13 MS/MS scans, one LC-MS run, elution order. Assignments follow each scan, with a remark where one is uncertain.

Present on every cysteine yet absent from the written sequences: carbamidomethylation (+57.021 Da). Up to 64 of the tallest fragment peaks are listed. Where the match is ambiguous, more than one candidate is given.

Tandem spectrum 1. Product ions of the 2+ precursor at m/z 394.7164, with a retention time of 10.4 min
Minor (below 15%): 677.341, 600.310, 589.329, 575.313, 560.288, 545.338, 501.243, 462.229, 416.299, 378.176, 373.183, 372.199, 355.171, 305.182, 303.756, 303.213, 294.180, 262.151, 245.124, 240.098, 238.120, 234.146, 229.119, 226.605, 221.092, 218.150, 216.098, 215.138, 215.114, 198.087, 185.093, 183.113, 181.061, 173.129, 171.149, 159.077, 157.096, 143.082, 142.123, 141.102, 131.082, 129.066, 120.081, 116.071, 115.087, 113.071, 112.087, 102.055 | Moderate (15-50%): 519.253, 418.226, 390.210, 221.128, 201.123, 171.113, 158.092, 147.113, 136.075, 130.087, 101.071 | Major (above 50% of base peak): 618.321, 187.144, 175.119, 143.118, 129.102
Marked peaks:
mz,ion
175.119,y(1)+ +R
262.151,y(2)+ +S
390.210,y(3)+ +Q
519.253,y(4)+ +E
618.321,y(5)+ +V
171.113,b(2)+ +AV
158.092,y(1)-NH3+
245.124,y(2)-NH3+
372.199,y(3)-H2O+
373.183,y(3)-NH3+
501.243,y(4)-H2O+
600.310,y(5)-H2O+
143.118,a(2)+
198.087,internal-QS-H2O
201.123,internal-VE-CO
216.098,internal-QS
229.119,internal-VE
101.071,imm(Q)
102.055,imm(E)
112.087,imm(R-NH3)
Leading candidate: AVVEQSR
Match probability: 0.90
Calculated monoisotopic mass: 787.4188 Da
Cleavages seen: 5 of 6

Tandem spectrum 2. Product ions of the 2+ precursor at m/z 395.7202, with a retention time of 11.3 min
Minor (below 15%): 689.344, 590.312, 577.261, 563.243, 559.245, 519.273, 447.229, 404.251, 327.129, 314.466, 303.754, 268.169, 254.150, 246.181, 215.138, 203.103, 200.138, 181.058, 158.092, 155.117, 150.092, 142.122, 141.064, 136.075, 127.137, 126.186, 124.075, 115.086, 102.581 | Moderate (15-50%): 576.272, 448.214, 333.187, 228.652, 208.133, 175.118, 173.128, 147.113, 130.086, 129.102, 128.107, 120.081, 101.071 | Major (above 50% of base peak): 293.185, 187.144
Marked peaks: no ion series assigned
Leading candidate: unassigned

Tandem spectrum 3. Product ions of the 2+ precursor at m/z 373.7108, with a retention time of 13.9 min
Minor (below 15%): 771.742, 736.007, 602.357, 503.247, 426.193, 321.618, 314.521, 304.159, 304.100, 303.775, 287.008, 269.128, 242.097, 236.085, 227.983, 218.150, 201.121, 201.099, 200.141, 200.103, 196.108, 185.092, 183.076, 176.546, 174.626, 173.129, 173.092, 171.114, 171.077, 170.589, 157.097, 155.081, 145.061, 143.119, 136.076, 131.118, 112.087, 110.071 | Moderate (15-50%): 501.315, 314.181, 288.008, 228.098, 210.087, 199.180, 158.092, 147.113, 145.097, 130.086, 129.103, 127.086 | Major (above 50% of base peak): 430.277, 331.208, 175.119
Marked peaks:
mz,ion
175.119,y(1)+ +R
331.208,y(3)+ +GV
430.277,y(4)+ +V
501.315,y(5)+ +A
602.357,y(6)+ +T
145.061,b(2)+ +GS
158.092,y(1)-NH3+
314.181,y(3)-NH3+
228.098,b(3)-H2O+
112.087,imm(R-NH3)
Leading candidate: GSTAVGVR
Match probability: 0.90
Calculated monoisotopic mass: 745.4083 Da
Cleavages seen: 5 of 7

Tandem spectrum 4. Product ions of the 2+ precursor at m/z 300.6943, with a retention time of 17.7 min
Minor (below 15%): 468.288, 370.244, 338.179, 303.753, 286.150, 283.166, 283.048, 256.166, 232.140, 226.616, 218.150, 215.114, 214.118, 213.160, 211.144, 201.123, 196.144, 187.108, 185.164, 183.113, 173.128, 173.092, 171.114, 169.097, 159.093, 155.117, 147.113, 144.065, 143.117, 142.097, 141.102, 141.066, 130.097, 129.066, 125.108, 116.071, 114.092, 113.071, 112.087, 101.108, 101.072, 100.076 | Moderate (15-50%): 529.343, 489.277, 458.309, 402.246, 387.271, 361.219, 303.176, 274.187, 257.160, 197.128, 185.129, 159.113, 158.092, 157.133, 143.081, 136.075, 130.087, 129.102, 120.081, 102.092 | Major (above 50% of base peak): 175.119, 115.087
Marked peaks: no ion series assigned
Leading candidate: no peptide assigned

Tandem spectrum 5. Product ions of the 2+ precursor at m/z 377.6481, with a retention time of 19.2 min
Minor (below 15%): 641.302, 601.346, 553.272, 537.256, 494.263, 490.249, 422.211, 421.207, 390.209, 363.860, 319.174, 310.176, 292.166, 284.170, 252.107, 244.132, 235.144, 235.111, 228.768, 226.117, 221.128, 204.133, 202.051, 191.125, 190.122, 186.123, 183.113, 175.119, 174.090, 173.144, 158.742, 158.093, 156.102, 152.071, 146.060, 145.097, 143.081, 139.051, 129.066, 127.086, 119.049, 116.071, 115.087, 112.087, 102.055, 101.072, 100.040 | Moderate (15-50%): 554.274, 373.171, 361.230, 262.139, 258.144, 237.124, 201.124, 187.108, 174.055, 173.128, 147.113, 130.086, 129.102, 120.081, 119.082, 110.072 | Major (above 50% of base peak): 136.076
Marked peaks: no ion series assigned
Leading candidate: unknown

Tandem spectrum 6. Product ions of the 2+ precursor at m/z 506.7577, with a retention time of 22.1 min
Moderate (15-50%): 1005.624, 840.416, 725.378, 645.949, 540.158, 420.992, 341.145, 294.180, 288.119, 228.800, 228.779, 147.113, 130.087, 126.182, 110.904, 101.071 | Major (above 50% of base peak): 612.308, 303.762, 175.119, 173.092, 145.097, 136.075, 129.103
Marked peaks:
mz,ion
175.119,y(1)+ +R
612.308,y(5)+
840.416,y(7)+ +DL
173.092,b(2)+ +TA
288.119,b(3)+ +D
145.097,a(2)+
341.145,internal-PEN
Leading candidate: TADLPENPR
Match probability: 0.75

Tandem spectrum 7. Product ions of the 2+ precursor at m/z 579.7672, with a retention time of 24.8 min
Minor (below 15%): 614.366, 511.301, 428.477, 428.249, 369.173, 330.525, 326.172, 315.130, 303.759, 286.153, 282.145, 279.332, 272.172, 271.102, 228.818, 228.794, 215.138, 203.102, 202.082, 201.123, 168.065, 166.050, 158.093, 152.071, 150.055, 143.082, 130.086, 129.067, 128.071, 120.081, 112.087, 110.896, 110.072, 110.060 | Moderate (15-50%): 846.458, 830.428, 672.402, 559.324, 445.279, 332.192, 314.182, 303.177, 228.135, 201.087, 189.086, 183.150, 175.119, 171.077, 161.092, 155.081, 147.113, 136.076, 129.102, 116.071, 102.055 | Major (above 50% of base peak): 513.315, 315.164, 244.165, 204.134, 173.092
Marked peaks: no ion series assigned
Leading candidate: unknown

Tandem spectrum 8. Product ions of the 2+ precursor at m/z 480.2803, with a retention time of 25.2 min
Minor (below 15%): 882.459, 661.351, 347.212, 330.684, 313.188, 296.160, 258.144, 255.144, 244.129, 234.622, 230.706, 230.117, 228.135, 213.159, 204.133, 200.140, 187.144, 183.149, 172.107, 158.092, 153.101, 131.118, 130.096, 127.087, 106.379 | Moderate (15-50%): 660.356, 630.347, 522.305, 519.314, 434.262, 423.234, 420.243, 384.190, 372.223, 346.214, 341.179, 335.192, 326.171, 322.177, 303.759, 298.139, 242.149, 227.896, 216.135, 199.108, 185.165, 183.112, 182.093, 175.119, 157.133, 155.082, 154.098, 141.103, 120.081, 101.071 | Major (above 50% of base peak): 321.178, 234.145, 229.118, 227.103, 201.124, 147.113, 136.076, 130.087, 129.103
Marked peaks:
mz,ion
147.113,y(1)+ +K
234.145,y(2)+ +S
321.178,y(3)+ +S
420.243,y(4)+ +V
519.314,y(5)+ +V
313.188,b(3)+ +QAL
129.103,y(1)-H2O+
130.087,y(1)-NH3+
216.135,y(2)-H2O+
630.347,y(6)-NH3+
372.223,y(7)-NH3++
182.093,b(2)-H2O+
296.160,b(3)-NH3+
423.234,b(4)-H2O+
522.305,b(5)-H2O+
101.071,a(1)+
172.107,a(2)+
Leading candidate: QALQVVSSK
Match probability: 0.95
Calculated monoisotopic mass: 958.5447 Da
Cleavages seen: 6 of 8

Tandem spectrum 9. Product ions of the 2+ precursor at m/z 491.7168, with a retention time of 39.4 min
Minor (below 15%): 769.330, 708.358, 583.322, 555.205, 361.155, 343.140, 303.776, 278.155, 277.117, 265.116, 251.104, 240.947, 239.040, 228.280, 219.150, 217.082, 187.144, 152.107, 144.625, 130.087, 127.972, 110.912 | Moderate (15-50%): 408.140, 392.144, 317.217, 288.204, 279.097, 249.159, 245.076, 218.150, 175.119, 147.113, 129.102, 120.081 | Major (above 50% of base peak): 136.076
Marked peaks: no ion series assigned
Leading candidate: no reliable match

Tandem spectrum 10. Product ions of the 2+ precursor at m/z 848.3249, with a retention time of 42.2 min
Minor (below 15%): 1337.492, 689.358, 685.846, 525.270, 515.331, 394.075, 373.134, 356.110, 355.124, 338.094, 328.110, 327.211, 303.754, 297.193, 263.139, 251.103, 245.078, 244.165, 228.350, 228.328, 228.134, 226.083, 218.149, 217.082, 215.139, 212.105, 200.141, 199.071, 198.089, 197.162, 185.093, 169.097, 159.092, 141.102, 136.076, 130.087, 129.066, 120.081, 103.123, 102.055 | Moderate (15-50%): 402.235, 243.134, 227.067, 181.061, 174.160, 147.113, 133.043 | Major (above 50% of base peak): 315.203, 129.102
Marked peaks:
mz,ion
147.113,y(1)+ +K
218.149,y(2)+ +A
315.203,y(3)+ +P
402.235,y(4)+ +S
689.358,y(6)+ +TW
373.134,b(3)+ +QDE
129.102,y(1)-H2O+
130.087,y(1)-NH3+
200.141,y(2)-H2O+
297.193,y(3)-H2O+
226.083,b(2)-H2O+
227.067,b(2)-NH3+
355.124,b(3)-H2O+
356.110,b(3)-NH3+
102.055,imm(E)
133.043,imm(C(cam))
159.092,imm(W)
Leading candidate: QDECDDEDTWSPAK
Match probability: 0.90
Calculated monoisotopic mass: 1694.6366 Da
Cleavages seen: 6 of 13

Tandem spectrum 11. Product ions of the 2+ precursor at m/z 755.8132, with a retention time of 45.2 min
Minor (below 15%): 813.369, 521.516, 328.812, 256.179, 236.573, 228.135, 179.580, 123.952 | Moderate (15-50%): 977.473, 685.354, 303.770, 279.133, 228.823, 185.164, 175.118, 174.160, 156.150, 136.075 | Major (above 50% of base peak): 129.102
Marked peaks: no ion series assigned
Leading candidate: unidentified

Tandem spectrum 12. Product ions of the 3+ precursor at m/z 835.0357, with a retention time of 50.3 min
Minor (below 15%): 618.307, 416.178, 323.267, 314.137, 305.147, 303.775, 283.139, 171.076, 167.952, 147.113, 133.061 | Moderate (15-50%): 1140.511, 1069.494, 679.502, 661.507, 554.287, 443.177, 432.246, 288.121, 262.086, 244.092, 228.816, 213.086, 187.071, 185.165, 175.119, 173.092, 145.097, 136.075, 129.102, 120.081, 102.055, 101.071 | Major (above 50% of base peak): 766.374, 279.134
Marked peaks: no ion series assigned
Leading candidate: unidentified

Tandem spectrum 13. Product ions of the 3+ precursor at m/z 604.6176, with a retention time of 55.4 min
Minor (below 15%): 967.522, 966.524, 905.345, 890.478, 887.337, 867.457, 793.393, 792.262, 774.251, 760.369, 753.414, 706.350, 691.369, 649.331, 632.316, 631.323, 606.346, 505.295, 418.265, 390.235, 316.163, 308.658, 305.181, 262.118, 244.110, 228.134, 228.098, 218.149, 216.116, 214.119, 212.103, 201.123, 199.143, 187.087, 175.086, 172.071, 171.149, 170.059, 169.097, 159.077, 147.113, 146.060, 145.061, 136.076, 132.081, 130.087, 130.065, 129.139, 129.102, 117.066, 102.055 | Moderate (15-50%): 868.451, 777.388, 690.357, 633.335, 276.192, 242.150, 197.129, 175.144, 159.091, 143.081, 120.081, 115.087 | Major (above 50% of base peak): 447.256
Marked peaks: no ion series assigned
Leading candidate: unidentified
Several fragments fit a peptide of similar m/z: AAVVNFTSSLAK [z=2] - b(2)+ 143.081, y(1)+ 147.113, y(2)+ 218.149, b(3)+ 242.150, y(4)+ 418.265, y(5)+ 505.295, y(6)+ 606.346, y(7)+ 753.414, y(8)+ 867.457, y(9)+ 966.524

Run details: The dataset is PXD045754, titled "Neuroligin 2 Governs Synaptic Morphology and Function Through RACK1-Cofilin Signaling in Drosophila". Taxonomy: Drosophila melanogaster. Sample details: extract: affinity pull-down. Enzymatic digestion was performed using trypsin. Which instrument and fragmentation? Q Exactive and HCD.